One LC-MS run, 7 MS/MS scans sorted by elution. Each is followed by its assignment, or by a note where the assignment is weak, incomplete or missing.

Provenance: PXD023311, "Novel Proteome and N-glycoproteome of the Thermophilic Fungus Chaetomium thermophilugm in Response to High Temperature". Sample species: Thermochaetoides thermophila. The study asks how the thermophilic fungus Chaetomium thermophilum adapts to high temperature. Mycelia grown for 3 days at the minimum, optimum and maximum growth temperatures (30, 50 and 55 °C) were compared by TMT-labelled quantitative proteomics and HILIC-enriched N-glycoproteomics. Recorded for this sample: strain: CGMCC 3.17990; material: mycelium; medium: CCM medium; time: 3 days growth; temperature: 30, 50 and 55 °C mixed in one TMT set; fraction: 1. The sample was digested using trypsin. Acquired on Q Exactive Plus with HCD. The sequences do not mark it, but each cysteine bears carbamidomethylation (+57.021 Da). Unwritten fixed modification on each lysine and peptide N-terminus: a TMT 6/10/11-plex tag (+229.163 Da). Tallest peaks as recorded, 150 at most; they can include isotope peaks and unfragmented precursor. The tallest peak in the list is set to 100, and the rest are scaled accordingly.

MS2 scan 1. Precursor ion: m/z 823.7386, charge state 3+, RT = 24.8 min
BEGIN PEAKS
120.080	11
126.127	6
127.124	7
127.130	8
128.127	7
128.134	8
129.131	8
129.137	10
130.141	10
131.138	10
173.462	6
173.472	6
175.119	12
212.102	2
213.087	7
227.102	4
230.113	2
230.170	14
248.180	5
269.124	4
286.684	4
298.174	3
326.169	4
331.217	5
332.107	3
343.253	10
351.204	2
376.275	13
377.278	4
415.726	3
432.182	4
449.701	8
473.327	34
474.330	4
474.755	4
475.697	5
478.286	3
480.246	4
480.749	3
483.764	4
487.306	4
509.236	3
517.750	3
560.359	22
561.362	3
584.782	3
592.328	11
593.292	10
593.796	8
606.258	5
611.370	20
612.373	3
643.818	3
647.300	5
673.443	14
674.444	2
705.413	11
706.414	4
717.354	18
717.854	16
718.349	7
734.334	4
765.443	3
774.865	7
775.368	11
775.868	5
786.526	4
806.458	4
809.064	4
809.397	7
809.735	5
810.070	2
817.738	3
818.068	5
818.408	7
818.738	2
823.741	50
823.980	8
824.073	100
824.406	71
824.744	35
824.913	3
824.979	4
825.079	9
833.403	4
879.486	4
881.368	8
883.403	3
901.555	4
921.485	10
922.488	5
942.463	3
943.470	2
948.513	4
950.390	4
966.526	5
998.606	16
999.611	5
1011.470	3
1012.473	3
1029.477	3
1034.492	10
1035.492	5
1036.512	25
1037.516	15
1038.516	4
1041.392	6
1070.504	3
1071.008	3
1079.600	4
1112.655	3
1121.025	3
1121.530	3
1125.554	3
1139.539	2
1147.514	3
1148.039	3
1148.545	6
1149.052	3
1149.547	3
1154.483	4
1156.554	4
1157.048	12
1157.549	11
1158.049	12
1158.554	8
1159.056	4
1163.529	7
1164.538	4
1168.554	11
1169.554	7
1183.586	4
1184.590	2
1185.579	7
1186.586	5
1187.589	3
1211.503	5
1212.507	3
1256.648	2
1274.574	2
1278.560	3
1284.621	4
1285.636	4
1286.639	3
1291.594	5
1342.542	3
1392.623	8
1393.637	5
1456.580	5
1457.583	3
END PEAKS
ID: TFNITN(deam)DFTPEEEEQIRR, high
Peaks accounted for: 120.08 is imm. F; 126.13 is reporter ion; 127.12 is reporter ion; 127.13 is reporter ion; 128.13 is reporter ion; 128.13 is reporter ion; 129.13 is reporter ion; 129.14 is reporter ion; 130.14 is reporter ion; 131.14 is reporter ion; 175.12 is y1; 230.17 is tag ion; 286.68 is y4++; 331.22 is b1; 332.11 is TN(deam)D internal; 351.20 is y5++; 415.73 is y6++; 478.29 is b2; 480.25 is y7++; 480.75 is y7++ isotope; 584.78 is y9-NH3++; 592.33 is b3; 593.29 is y9++; 593.80 is y9++ isotope; 643.82 is y10++; 705.41 is b4; 706.41 is b4 isotope; 717.35 is y11++; 717.85 is y11++ isotope; 718.35 is y11++ 2nd isotope; 774.87 is y12++; 775.37 is y12++ isotope; 775.87 is y12++ 2nd isotope; 806.46 is b5; 817.74 is prec-H2O+++; 818.07 is prec-NH3+++; 818.41 is prec-NH3+++ isotope; 818.74 is prec-NH3+++ 2nd isotope; 823.74 is prec+++; 824.07 is prec+++ isotope; 824.41 is prec+++ 2nd isotope; 824.74 is prec+++ 3rd isotope; 921.49 is b6; 922.49 is b6 isotope; 942.46 is y7-NH3; 943.47 is y7-NH3 isotope; 1036.51 is b7; 1037.52 is b7 isotope; 1038.52 is b7 2nd isotope; 1139.54 is b17-NH3++; 1148.04 is b17++; 1148.55 is b17++ isotope; 1149.05 is b17++ 2nd isotope; 1149.55 is b17++ 3rd isotope; 1168.55 is y9-NH3; 1169.55 is y9-NH3 isotope; 1183.59 is b8; 1184.59 is b8 isotope; 1185.58 is y9; 1186.59 is y9 isotope; 1187.59 is y9 2nd isotope; 1284.62 is b9

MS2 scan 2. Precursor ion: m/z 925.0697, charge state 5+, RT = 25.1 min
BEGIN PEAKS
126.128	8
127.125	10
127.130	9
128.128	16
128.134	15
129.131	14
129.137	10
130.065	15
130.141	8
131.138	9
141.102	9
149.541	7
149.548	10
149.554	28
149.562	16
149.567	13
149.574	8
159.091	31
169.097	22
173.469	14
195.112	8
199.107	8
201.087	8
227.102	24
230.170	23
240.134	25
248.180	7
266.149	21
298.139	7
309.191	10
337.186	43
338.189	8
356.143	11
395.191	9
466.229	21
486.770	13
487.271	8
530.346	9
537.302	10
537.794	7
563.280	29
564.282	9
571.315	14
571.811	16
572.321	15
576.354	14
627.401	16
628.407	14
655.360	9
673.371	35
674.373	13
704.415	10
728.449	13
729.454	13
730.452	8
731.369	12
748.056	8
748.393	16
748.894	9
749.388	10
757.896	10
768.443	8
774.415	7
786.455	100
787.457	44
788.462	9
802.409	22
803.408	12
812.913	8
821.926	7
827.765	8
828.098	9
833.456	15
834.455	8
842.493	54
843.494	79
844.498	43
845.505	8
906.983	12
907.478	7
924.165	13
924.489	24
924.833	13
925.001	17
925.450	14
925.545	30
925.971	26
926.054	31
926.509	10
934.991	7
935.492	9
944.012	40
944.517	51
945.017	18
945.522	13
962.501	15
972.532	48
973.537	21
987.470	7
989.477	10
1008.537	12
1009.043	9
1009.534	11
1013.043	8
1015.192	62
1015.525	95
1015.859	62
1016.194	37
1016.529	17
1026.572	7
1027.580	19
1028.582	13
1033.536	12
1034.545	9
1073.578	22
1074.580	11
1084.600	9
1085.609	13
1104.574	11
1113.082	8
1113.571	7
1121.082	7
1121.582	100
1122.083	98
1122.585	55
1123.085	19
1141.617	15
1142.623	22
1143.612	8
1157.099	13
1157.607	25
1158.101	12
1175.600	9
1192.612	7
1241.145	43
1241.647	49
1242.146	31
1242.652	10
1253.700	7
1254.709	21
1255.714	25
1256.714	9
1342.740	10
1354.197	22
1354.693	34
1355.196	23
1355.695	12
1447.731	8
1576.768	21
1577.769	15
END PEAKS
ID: DNLTLWTSSEAEPPAAPEPAAPEEPKQEAAAEEQKAE with an M+2 precursor, high
Peaks accounted for: 126.13 is reporter ion; 127.13 is reporter ion; 127.13 is reporter ion; 128.13 is reporter ion; 128.13 is reporter ion; 129.13 is reporter ion; 129.14 is reporter ion; 130.14 is reporter ion; 131.14 is reporter ion; 141.10 is PA-CO internal; 159.09 is imm. W; 169.10 is PA internal; 195.11 is PP internal; 199.11 is EP-CO internal; 201.09 is y2-H2O; 227.10 is EP internal; 230.17 is tag ion; 240.13 is PAA internal; 266.15 is PPA internal; 298.14 is AEP internal; 337.19 is PPAA internal; 338.19 is PPAA internal isotope; 356.14 is PEE internal; 395.19 is AEPP internal; 466.23 is PAAPE internal; 563.28 is PPAAPE internal; 564.28 is PPAAPE internal isotope; 572.32 is b3; 576.35 is y3; 655.36 is b4-H2O; 673.37 is b4; 674.37 is b4 isotope; 704.42 is y4; 748.06 is y16+++; 748.39 is y16+++ isotope; 768.44 is b5-H2O; 786.46 is b5; 787.46 is b5 isotope; 788.46 is b5 2nd isotope; 827.77 is y19+++; 828.10 is y19+++ isotope; 833.46 is y5; 834.46 is y5 isotope; 944.01 is y13++; 944.52 is y13++ isotope; 945.02 is y13++ 2nd isotope; 945.52 is y13++ 3rd isotope; 962.50 is y6; 972.53 is b6; 973.54 is b6 isotope; 1008.54 is y14++; 1009.04 is y14++ isotope; 1015.19 is y25+++; 1015.53 is y25+++ isotope; 1015.86 is y25+++ 2nd isotope; 1016.19 is y25+++ 3rd isotope; 1033.54 is y7; 1034.55 is y7 isotope; 1073.58 is b7; 1074.58 is b7 isotope; 1104.57 is y8; 1113.08 is y16-NH3++; 1121.58 is y16++; 1122.08 is y16++ isotope; 1122.59 is y16++ 2nd isotope; 1123.09 is y16++ 3rd isotope; 1157.10 is y17++; 1157.61 is y9-H2O; 1175.60 is y9; 1192.61 is y18++; 1241.15 is y19++; 1241.65 is y19++ isotope; 1242.15 is y19++ 2nd isotope; 1242.65 is y19++ 3rd isotope; 1354.20 is y21++; 1354.69 is y21++ isotope; 1355.20 is y21++ 2nd isotope; 1355.70 is y21++ 3rd isotope; 1447.73 is b11; 1576.77 is b12; 1577.77 is b12 isotope

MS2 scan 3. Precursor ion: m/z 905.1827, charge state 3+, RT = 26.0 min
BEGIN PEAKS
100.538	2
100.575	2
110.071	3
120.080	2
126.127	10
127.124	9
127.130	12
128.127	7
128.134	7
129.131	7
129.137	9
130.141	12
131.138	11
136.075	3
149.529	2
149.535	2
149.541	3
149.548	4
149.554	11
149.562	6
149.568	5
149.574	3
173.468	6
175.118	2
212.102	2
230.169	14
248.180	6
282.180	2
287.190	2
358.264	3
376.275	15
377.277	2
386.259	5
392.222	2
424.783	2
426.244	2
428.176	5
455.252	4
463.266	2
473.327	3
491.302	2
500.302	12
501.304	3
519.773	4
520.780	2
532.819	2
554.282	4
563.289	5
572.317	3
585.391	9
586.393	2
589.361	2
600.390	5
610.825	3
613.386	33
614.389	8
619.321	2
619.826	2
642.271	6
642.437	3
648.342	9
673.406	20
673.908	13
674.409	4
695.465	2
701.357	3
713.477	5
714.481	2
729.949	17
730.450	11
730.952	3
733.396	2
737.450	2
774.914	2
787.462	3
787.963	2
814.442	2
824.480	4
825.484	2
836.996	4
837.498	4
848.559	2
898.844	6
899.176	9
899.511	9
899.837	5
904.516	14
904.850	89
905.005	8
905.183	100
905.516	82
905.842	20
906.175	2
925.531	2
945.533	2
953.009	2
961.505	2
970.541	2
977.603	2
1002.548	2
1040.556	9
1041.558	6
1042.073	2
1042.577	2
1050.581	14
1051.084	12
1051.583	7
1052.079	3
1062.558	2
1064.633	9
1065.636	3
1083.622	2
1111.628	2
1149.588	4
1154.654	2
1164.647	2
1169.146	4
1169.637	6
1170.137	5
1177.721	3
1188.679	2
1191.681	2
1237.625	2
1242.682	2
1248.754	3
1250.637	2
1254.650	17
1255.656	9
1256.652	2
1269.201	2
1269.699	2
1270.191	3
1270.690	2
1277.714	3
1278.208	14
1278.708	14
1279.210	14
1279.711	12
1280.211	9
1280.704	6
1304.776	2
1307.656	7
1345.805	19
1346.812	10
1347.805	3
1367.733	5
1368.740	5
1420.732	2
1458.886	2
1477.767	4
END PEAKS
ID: GVNLPNTDVDLPALSEKDK with an M+1 precursor, high
Peaks accounted for: 126.13 is reporter ion; 127.12 is reporter ion; 127.13 is reporter ion; 128.13 is reporter ion; 128.13 is reporter ion; 129.13 is reporter ion; 129.14 is reporter ion; 130.14 is reporter ion; 131.14 is reporter ion; 212.10 is PN internal; 230.17 is tag ion; 282.18 is LPA internal; 287.19 is b1; 358.26 is a2; 376.28 is y1; 377.28 is y1 isotope; 386.26 is b2; 424.78 is y3++; 428.18 is PNTD internal; 491.30 is y2; 500.30 is b3; 501.30 is b3 isotope; 532.82 is y5++; 585.39 is a4; 586.39 is a4 isotope; 589.36 is y6++; 613.39 is b4; 614.39 is b4 isotope; 642.27 is PNTDVD internal; 673.41 is y8++; 673.91 is y8++ isotope; 674.41 is y8++ 2nd isotope; 729.95 is y9++; 730.45 is y9++ isotope; 730.95 is y9++ 2nd isotope; 787.46 is y10++; 787.96 is y10++ isotope; 824.48 is b6; 825.48 is b6 isotope; 837.00 is y11++; 837.50 is y11++ isotope; 848.56 is y3; 898.84 is prec-H2O+++; 899.18 is prec-H2O+++ isotope; 899.51 is prec-H2O+++ 2nd isotope; 904.85 is prec+++; 905.18 is prec+++ isotope; 905.52 is prec+++ 2nd isotope; 925.53 is b7; 977.60 is y4; 1040.56 is b8; 1041.56 is b8 isotope; 1042.07 is y15-NH3++; 1042.58 is y15-NH3++ isotope; 1050.58 is y15++; 1051.08 is y15++ isotope; 1051.58 is y15++ 2nd isotope; 1052.08 is y15++ 3rd isotope; 1064.63 is y5; 1065.64 is y5 isotope; 1111.63 is b17++; 1169.15 is b18++; 1169.64 is b18++ isotope; 1170.14 is b18++ 2nd isotope; 1177.72 is y6; 1237.63 is b10-NH3; 1248.75 is y7; 1254.65 is b10; 1255.66 is b10 isotope; 1256.65 is b10 2nd isotope; 1345.81 is y8; 1346.81 is y8 isotope; 1347.81 is y8 2nd isotope; 1367.73 is b11; 1368.74 is b11 isotope; 1458.89 is y9

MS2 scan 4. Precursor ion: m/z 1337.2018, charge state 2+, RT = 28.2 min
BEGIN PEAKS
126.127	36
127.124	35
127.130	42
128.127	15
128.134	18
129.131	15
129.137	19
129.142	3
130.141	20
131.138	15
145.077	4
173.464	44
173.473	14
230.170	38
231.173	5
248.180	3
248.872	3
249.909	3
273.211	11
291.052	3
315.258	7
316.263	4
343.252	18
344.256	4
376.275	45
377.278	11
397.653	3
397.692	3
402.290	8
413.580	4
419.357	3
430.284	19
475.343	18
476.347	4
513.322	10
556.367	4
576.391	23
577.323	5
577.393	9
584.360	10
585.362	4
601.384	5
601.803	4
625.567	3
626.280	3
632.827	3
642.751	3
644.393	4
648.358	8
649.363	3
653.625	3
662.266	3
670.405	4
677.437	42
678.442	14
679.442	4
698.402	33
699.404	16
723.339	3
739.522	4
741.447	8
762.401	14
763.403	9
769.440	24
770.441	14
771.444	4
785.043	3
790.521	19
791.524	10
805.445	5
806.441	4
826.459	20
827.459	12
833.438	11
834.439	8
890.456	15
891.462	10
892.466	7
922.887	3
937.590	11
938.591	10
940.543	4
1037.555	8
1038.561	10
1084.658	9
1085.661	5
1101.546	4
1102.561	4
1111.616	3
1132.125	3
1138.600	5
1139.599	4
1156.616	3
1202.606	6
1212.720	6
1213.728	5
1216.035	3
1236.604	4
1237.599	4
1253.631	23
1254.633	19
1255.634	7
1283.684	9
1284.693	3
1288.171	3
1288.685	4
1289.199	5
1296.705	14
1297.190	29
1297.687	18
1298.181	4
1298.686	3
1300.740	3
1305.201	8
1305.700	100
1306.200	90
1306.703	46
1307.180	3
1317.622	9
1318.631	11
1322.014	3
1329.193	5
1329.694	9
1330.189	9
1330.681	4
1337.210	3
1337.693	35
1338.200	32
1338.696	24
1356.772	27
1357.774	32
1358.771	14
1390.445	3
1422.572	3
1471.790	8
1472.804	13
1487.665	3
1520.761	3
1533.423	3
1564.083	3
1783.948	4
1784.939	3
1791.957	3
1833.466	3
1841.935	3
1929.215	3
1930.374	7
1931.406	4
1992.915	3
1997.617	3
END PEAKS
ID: LSM(ox)ANAGPNTN(deam)GSQFFITTVK, fairly high
Peaks accounted for: 126.13 is reporter ion; 127.12 is reporter ion; 127.13 is reporter ion; 128.13 is reporter ion; 128.13 is reporter ion; 129.13 is reporter ion; 129.14 is reporter ion; 129.14 is reporter ion; 130.14 is reporter ion; 131.14 is reporter ion; 230.17 is tag ion; 231.17 is tag ion isotope; 315.26 is a1; 343.25 is b1; 344.26 is b1 isotope; 376.28 is y1; 377.28 is y1 isotope; 402.29 is a2; 430.28 is b2; 475.34 is y2; 476.35 is y2 isotope; 513.32 is b3-CH4SO; 576.39 is y3; 577.32 is b3; 577.39 is y3 isotope; 584.36 is b4-CH4SO; 585.36 is b4-CH4SO isotope; 648.36 is b4; 649.36 is b4 isotope; 677.44 is y4; 678.44 is y4 isotope; 679.44 is y4 2nd isotope; 698.40 is b5-CH4SO; 699.40 is b5-CH4SO isotope; 762.40 is b5; 763.40 is b5 isotope; 769.44 is b6-CH4SO; 770.44 is b6-CH4SO isotope; 771.44 is b6-CH4SO 2nd isotope; 790.52 is y5; 791.52 is y5 isotope; 805.45 is a6; 806.44 is a6 isotope; 826.46 is b7-CH4SO; 827.46 is b7-CH4SO isotope; 833.44 is b6; 834.44 is b6 isotope; 890.46 is b7; 891.46 is b7 isotope; 892.47 is b7 2nd isotope; 937.59 is y6; 938.59 is y6 isotope; 1037.56 is b9-CH4SO; 1084.66 is y7; 1085.66 is y7 isotope; 1101.55 is b9; 1138.60 is b10-CH4SO; 1139.60 is b10-CH4SO isotope; 1202.61 is b10; 1212.72 is y8; 1213.73 is y8 isotope; 1253.63 is b11-CH4SO; 1254.63 is b11-CH4SO isotope; 1255.63 is b11-CH4SO 2nd isotope; 1305.20 is prec-CH4SO++; 1317.62 is b11; 1318.63 is b11 isotope; 1356.77 is y10; 1357.77 is y10 isotope; 1358.77 is y10 2nd isotope; 1471.79 is y11; 1472.80 is y11 isotope; 1783.95 is y14; 1784.94 is y14 isotope

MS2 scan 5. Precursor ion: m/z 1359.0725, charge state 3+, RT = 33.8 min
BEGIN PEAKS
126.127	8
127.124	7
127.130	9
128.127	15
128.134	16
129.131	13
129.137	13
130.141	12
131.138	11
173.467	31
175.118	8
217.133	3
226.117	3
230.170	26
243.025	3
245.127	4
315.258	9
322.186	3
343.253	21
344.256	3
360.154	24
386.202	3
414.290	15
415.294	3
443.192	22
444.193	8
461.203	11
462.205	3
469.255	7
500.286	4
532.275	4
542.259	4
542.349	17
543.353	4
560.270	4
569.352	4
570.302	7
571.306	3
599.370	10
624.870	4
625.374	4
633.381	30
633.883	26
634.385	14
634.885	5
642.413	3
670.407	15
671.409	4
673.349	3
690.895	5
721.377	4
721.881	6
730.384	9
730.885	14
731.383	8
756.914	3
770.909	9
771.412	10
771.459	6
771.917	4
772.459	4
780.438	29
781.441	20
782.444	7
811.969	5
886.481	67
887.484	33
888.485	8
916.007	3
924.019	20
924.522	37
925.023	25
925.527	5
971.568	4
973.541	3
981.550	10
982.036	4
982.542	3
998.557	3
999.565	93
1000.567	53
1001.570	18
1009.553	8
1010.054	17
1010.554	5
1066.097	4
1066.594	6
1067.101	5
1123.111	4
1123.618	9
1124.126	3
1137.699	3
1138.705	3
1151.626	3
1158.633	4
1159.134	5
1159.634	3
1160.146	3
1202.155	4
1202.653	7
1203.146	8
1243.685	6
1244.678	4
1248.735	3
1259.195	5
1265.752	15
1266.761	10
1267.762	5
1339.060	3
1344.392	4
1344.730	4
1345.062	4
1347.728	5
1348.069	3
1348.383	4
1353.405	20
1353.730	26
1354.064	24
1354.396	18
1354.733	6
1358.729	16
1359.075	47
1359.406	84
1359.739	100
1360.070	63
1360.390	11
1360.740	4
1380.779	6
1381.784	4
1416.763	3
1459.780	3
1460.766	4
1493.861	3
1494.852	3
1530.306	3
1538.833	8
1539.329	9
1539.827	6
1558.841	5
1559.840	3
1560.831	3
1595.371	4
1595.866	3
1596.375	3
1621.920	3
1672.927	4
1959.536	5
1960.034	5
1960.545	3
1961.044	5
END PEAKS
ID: LAQGATDLPFDTVISANIGNPQQLDQKPITFFR with an M+1 precursor, medium / LAQGATDLPFDTVISAN(deam)IGNPQQLDQKPITFFR, very low
Peaks accounted for for the leading candidate: 126.13 is reporter ion; 127.12 is reporter ion; 127.13 is reporter ion; 128.13 is reporter ion; 128.13 is reporter ion; 129.13 is reporter ion; 129.14 is reporter ion; 130.14 is reporter ion; 131.14 is reporter ion; 175.12 is y1; 217.13 is PF-CO internal; 226.12 is PQ internal; 230.17 is tag ion; 245.13 is PF internal; 315.26 is a1; 322.19 is y2; 343.25 is b1; 344.26 is b1 isotope; 360.15 is PFD internal; 386.20 is ISAN internal; 414.29 is b2; 415.29 is b2 isotope; 461.20 is PFDT internal; 462.21 is PFDT internal isotope; 469.26 is y3; 542.35 is b3; 543.35 is b3 isotope; 560.27 is PFDTV internal; 569.35 is y7++; 570.30 is y4; 571.31 is y4 isotope; 599.37 is b4; 624.87 is y8-NH3++; 625.37 is y8-NH3++ isotope; 633.38 is y8++; 633.88 is y8++ isotope; 634.39 is y8++ 2nd isotope; 634.89 is y8++ 3rd isotope; 642.41 is a5; 670.41 is b5; 671.41 is b5 isotope; 690.90 is y9++; 771.46 is b6; 772.46 is b6 isotope; 780.44 is y6; 781.44 is y6 isotope; 782.44 is y6 2nd isotope; 886.48 is b7; 887.48 is b7 isotope; 888.49 is b7 2nd isotope; 924.02 is y13++; 924.52 is y13++ isotope; 925.02 is y13++ 2nd isotope; 925.53 is y13++ 3rd isotope; 971.57 is a8; 981.55 is b8-H2O; 999.57 is b8; 1000.57 is b8 isotope; 1001.57 is b8 2nd isotope; 1009.55 is y15++; 1010.05 is y15++ isotope; 1010.55 is y15++ 2nd isotope; 1066.10 is y16++; 1066.59 is y16++ isotope; 1067.10 is y16++ 2nd isotope; 1123.11 is y17++; 1123.62 is y17++ isotope; 1124.13 is y17++ 2nd isotope; 1137.70 is y7; 1138.71 is y7 isotope; 1158.63 is y18++; 1159.13 is y18++ isotope; 1159.63 is y18++ 2nd isotope; 1202.16 is y19++; 1202.65 is y19++ isotope; 1203.15 is y19++ 2nd isotope; 1243.69 is b10; 1244.68 is b10 isotope; 1248.74 is y8-NH3; 1265.75 is y8; 1266.76 is y8 isotope; 1267.76 is y8 2nd isotope; 1358.73 is prec+++; 1359.08 is prec+++ isotope; 1359.41 is prec+++ 2nd isotope; 1359.74 is prec+++ 3rd isotope; 1380.78 is y9; 1381.78 is y9 isotope; 1493.86 is y10; 1494.85 is y10 isotope; 1558.84 is b13; 1559.84 is b13 isotope; 1560.83 is b13 2nd isotope; 1621.92 is y11

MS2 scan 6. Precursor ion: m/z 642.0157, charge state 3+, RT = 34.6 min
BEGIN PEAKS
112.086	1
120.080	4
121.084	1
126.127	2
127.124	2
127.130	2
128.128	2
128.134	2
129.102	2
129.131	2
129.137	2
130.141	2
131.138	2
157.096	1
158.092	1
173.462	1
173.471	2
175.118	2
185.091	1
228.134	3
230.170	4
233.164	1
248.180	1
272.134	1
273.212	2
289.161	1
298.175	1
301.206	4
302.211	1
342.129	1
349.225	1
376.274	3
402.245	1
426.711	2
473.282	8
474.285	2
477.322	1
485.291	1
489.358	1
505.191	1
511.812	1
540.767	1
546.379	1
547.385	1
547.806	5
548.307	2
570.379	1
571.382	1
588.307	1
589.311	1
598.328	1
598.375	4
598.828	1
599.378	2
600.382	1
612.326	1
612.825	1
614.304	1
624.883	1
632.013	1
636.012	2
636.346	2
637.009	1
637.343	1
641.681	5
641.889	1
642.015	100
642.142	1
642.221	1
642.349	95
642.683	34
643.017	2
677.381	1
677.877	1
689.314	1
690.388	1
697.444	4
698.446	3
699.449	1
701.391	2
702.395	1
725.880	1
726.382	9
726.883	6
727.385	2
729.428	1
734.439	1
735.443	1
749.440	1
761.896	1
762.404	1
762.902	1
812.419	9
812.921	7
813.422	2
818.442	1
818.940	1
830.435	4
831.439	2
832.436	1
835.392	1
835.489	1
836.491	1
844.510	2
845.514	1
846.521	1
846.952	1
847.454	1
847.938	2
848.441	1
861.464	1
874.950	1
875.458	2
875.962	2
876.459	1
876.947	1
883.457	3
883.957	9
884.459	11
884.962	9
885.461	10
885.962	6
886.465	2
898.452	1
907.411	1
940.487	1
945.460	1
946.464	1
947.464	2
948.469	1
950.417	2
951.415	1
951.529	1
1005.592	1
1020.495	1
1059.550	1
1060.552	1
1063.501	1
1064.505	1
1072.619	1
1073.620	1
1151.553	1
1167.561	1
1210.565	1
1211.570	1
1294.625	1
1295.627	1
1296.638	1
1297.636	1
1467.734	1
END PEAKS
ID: APSIVFIDELDAIGGR plus a sodium ion in place of a proton (+21.982 Da), site not determined, fairly high
Peaks accounted for: 112.09 is imm. R-NH3; 120.08 is imm. F; 121.08 is imm. F isotope; 126.13 is reporter ion; 127.12 is reporter ion; 127.13 is reporter ion; 128.13 is reporter ion; 128.13 is reporter ion; 129.13 is reporter ion; 129.14 is reporter ion; 130.14 is reporter ion; 131.14 is reporter ion; 158.09 is y1-NH3; 175.12 is y1; 228.13 is IGG internal; 230.17 is tag ion; 272.13 is y3-NH3; 273.21 is a1; 289.16 is y3; 298.18 is PSI internal; 301.21 is b1; 302.21 is b1 isotope; 402.25 is y4; 473.28 is y5; 474.29 is y5 isotope; 485.29 is b3; 540.77 is y10++; 570.38 is a4; 571.38 is a4 isotope; 588.31 is y6; 589.31 is y6 isotope; 598.38 is b4; 599.38 is b4 isotope; 600.38 is b4 2nd isotope; 614.30 is y11++; 636.01 is prec-H2O+++; 636.35 is prec-H2O+++ isotope; 642.02 is prec+++; 642.35 is prec+++ isotope; 642.68 is prec+++ 2nd isotope; 643.02 is prec+++ 3rd isotope; 697.44 is b5; 698.45 is b5 isotope; 699.45 is b5 2nd isotope; 701.39 is y7; 702.40 is y7 isotope; 812.42 is y15++; 812.92 is y15++ isotope; 813.42 is y15++ 2nd isotope; 830.44 is y8; 831.44 is y8 isotope; 832.44 is y8 2nd isotope; 844.51 is b6; 845.51 is b6 isotope; 846.52 is b6 2nd isotope; 950.42 is y9-NH3; 951.42 is y9-NH3 isotope; 1063.50 is y10-NH3; 1064.51 is y10-NH3 isotope; 1210.57 is y11-NH3; 1211.57 is y11-NH3 isotope

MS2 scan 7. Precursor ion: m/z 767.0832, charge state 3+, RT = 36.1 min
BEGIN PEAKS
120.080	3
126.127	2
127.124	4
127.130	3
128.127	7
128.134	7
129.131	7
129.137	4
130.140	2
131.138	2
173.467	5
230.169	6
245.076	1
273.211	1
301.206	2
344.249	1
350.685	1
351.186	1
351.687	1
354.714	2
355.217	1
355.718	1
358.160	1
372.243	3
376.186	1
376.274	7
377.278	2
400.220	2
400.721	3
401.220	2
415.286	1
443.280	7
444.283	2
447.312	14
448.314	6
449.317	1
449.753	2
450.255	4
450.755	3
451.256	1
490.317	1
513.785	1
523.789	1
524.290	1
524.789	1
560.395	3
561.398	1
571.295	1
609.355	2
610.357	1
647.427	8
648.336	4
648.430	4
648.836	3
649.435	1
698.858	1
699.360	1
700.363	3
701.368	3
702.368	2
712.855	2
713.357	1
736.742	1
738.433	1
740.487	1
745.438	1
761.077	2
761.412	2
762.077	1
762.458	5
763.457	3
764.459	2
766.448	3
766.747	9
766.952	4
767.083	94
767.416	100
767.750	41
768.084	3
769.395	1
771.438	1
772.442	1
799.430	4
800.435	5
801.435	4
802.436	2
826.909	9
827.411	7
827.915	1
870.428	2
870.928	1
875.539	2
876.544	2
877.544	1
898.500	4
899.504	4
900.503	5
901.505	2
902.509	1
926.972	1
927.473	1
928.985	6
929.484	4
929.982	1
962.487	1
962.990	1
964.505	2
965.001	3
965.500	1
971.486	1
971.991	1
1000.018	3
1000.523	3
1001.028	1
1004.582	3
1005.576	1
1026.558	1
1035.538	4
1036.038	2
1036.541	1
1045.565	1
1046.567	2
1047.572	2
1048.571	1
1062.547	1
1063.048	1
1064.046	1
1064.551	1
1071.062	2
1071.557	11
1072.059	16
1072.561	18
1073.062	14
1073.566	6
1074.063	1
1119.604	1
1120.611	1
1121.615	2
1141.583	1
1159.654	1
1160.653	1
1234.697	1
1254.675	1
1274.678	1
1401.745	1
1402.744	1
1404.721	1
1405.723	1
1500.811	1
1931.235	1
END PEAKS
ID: AAAPCVVFLDELDSIAK and a sodium ion in place of a proton (+21.982 Da), position not fixed by the fragments, fairly high
Peaks accounted for: 120.08 is imm. F; 126.13 is reporter ion; 127.12 is reporter ion; 127.13 is reporter ion; 128.13 is reporter ion; 128.13 is reporter ion; 129.13 is reporter ion; 129.14 is reporter ion; 130.14 is reporter ion; 131.14 is reporter ion; 230.17 is tag ion; 273.21 is a1; 301.21 is b1; 344.25 is a2; 358.16 is ELD internal; 372.24 is b2; 376.27 is y1; 377.28 is y1 isotope; 415.29 is a3; 443.28 is b3; 444.28 is b3 isotope; 447.31 is y2; 448.31 is y2 isotope; 449.32 is y2 2nd isotope; 560.40 is y3; 561.40 is y3 isotope; 571.30 is y8++; 647.43 is y4; 648.43 is y4 isotope; 649.44 is y4 2nd isotope; 700.36 is b5; 761.08 is prec-H2O+++; 761.41 is prec-H2O+++ isotope; 762.46 is y5; 763.46 is y5 isotope; 764.46 is y5 2nd isotope; 767.08 is prec+++; 767.42 is prec+++ isotope; 767.75 is prec+++ 2nd isotope; 768.08 is prec+++ 3rd isotope; 771.44 is a6; 772.44 is a6 isotope; 799.43 is b6; 800.44 is y12++; 875.54 is y6; 876.54 is y6 isotope; 877.54 is y6 2nd isotope; 898.50 is b7; 928.99 is y14++; 929.48 is y14++ isotope; 929.98 is y14++ 2nd isotope; 964.51 is y15++; 965.00 is y15++ isotope; 965.50 is y15++ 2nd isotope; 1000.02 is y16++; 1000.52 is y16++ isotope; 1001.03 is y16++ 2nd isotope; 1004.58 is y7; 1045.57 is b8; 1141.58 is y8; 1254.68 is y9; 1401.75 is y10; 1402.74 is y10 isotope; 1500.81 is y11